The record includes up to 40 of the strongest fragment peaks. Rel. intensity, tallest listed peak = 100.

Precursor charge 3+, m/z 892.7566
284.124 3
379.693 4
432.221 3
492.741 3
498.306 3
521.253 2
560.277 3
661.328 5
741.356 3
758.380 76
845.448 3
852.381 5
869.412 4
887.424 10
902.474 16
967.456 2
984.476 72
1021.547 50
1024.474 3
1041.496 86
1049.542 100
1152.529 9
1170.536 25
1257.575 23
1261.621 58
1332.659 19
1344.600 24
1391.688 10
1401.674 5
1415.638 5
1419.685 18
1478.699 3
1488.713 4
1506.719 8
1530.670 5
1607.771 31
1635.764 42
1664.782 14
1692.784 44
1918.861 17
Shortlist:
1) IVERPYSGFPDASSEGPEPTQGEAR - secure
Mods: none
Error: +0.6 ppm
Explained intensity: 99%
Organism: Mus musculus
Measured neutral mass: 2675.248 Da
Peptide ends: one end was not made by the enzyme
Ions assigned: {"y4": 432.221, "y5 +Q": 560.277, "y6 +T": 661.328, "y7 +P": 758.380, "y7^2": 379.693, "y8 +E": 887.424, "y9 +P": 984.476, "y9^2": 492.741, "y10 +G": 1041.496, "y10^2": 521.253, "y11 +E": 1170.536, "y12 +S": 1257.575, "y13 +S": 1344.600, "y14 +A": 1415.638, "y15 +D": 1530.670, "b4": 498.306, "b7 +PYS": 845.448, "b8 +G": 902.474, "b9 +F": 1049.542, "b11 +PD": 1261.621, "b12 +A": 1332.659, "b13 +S": 1419.685, "b14 +S": 1506.719, "b15 +E": 1635.764, "b16 +G": 1692.784, "b18 +PE": 1918.861, "y7-NH3": 741.356, "y8-H2O": 869.412, "y9-NH3": 967.456, "y10-NH3": 1024.474, "y11-H2O": 1152.529, "b13-H2O": 1401.674, "b14-H2O": 1488.713, "a9": 1021.547, "a13": 1391.688, "a15": 1607.771, "a16": 1664.782, "internal PDA": 284.124}

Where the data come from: Source species: Mus musculus. The enzyme used for digestion was trypsin. The mass spectrometer used for acquisition was Q Exactive.